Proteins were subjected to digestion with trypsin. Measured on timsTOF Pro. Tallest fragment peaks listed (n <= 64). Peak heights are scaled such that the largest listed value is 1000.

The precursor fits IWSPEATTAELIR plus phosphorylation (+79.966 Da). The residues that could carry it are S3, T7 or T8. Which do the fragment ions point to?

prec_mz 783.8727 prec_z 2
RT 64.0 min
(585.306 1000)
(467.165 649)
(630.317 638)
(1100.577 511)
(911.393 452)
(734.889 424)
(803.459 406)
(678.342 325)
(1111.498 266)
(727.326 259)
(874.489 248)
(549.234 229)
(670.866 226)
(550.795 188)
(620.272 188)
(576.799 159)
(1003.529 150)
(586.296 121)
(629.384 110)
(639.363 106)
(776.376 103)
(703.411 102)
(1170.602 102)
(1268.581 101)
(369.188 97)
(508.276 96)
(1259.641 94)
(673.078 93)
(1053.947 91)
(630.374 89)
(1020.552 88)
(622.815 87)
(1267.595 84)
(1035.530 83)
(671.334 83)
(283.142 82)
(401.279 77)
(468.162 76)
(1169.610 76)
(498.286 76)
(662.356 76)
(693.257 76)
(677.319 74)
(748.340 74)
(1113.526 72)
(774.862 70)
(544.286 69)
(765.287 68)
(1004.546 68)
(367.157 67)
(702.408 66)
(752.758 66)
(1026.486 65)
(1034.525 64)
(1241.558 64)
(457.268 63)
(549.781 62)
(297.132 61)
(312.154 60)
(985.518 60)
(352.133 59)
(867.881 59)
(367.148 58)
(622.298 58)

The assignment to S3 agrees with b_3 at 467.165, y_7 at 803.459 and y_10 at 1100.577, while the assignment to T7 does not. The ion evidence from b_3 at 467.165, y_7 at 803.459 and y_10 at 1100.577 matches a modified S3 and not a modification on T8. The peptide is IWS[Phospho]PEATTAELIR; the site is S3.

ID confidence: 0.99
Interpreted peaks: 369.19 = b_3-H3PO4 | 401.28 = y_3 | 467.17 = b_3 | 550.80 = y_10++ | 585.31 = y_11-H3PO4++ | 678.34 = y_12-H3PO4++ | 693.26 = b_5 | 702.41 = y_6 | 727.33 = y_12++ | 734.89 = parent-H3PO4++ | 774.86 = parent-H2O++ | 803.46 = y_7 | 874.49 = y_8 | 985.52 = y_9-H2O | 1003.53 = y_9 | 1100.58 = y_10 | 1169.61 = y_11-H3PO4 | 1267.60 = y_11